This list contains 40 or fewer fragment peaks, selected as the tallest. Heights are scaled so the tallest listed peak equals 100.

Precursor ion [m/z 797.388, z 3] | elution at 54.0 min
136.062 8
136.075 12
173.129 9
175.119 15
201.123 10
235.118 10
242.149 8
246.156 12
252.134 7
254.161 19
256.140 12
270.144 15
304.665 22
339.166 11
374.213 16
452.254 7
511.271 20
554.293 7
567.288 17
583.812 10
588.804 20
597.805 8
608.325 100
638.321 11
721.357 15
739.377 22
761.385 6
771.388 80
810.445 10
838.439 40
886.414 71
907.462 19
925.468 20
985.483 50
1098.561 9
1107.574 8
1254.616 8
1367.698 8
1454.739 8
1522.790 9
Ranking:
1. PRPTDATVSLS(ph)SLVDYPHQAR	75%
2. PRPTDATVSLSS(ph)LVDYPHQAR	20%
The fragments leave the site open.
Protein: Rho GTPase-activating protein 45 (Arhgap45, Q3TBD2); Organism: Mus musculus; Measured neutral mass: 2389.142 Da
Peak assignments, assuming the first: 136.075 [imm. Y]; 173.129 [TV-CO internal]; 175.119 [y1]; 201.123 [TV internal]; 235.118 [PH internal]; 246.156 [y2]; 254.161 [b2]; 256.140 [y4++]; 304.665 [y5++]; 374.213 [y3]; 511.271 [y4]; 554.293 [b11-H3PO4++]; 567.288 [b5]; 597.805 [b12-H3PO4++]; 608.325 [y5]; 638.321 [b6]; 721.357 [b7-H2O]; 739.377 [b7]; 771.388 [y6]; 810.445 [a8]; 838.439 [b8]; 886.414 [y7]; 907.462 [b9-H2O]; 925.468 [b9]; 985.483 [y8]; 1098.561 [y9]; 1107.574 [b11-H3PO4]; 1254.616 [y11-H3PO4]; 1367.698 [y12-H3PO4]; 1454.739 [y13-H3PO4]

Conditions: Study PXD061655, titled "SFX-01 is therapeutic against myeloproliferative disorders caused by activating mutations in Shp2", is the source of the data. Source species: Mus musculus. Recorded for this sample: material: CD11b+ myeloid bone marrow cells; genotype: Ptpn11 D61G heterozygous; time: 2 h; medium: serum-free medium; extract: TiO2-enriched phosphopeptides. The protease used was trypsin. What were the spectra measured on? Q Exactive.